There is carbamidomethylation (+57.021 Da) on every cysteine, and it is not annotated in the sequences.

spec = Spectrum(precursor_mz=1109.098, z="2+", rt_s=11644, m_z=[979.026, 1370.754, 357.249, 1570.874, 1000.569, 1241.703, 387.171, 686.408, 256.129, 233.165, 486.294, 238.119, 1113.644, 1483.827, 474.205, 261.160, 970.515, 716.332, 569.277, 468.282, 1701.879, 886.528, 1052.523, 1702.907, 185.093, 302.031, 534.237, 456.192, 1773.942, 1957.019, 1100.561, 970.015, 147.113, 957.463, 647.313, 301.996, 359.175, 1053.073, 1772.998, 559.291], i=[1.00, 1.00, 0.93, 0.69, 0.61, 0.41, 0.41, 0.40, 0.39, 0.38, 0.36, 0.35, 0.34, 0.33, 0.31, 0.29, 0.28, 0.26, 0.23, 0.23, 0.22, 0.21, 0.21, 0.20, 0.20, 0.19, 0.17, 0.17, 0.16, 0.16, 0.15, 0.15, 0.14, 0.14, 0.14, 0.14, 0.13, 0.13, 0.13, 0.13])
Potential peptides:
1. IFPSAMSIEQINSLTVEPLK - near certain
Calculated monoisotopic mass: 2216.1763 Da
Matched intensity: 83%
Bond coverage: 13 of 19
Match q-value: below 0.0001
Protein: Titin (TTN, Q8WZ42)
Protein positions: 3867-3886
Measured neutral mass: 2216.181 Da
Fragment ions: 147.113 y1, 357.249 y3, 486.294 y4, 686.408 y6, 886.528 y8, 1000.569 y9, 1113.644 y10, 1241.703 y11, 1370.754 y12, 1483.827 y13, 1570.874 y14, 1701.879 y15, 1957.019 y18, 979.026 y18²⁺, 261.160 b2, 647.313 b6, 468.282 y4-H2O, 970.015 y18-H2O²⁺, 970.515 y18-NH3²⁺, 716.332 b7-H2O, 233.165 a2, 1100.561 parent-NH3²⁺, 185.093 int. PS, 238.119 int. PSA-H2O, 256.129 int. PSA, 387.171 int. PSAM, 474.205 int. PSAMS

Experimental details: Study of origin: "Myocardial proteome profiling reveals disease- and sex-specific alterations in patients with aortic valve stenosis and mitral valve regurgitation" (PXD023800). Sample source (organism): Homo sapiens. Left ventricular myocardial biopsies from patients with aortic valve stenosis, mitral valve regurgitation and healthy donor hearts were profiled by label-free proteomics to find disease- and sex-specific protein changes. Individual samples were measured on an Orbitrap Fusion, and a pooled reference peptide mix from all groups was measured on a Q Exactive HF-X. Recorded for this sample: run type: pooled QC; method: Q Exactive HF-X, label-free data-dependent acquisition, unfractionated. The sample was digested using trypsin. Fragmentation mode: HCD.